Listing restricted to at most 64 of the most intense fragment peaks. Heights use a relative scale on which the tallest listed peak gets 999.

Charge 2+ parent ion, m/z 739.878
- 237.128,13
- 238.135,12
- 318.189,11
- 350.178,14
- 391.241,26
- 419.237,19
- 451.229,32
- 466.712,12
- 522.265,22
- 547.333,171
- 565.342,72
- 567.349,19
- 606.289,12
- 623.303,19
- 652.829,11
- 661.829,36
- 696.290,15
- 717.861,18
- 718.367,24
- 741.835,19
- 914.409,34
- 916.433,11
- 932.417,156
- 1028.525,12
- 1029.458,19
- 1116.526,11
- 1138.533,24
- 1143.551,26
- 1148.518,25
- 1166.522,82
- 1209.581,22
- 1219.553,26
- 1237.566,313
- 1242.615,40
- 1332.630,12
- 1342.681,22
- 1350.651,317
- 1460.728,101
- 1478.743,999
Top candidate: unknown
Observed mass: 1477.741 Da

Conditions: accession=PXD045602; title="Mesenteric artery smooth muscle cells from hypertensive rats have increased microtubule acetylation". Sampled organism(s): Rattus norvegicus. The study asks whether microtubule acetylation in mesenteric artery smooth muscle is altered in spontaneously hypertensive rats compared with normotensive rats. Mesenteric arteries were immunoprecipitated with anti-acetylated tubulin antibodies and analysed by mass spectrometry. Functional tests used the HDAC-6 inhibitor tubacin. Experimental condition: material: mesenteric artery; extract: anti-acetylated tubulin immunoprecipitation, trypsin and Glu-C digest. Digestion protease: trypsin. Instrument = timsTOF Pro. Note that fragments of known charge are reported as if singly charged.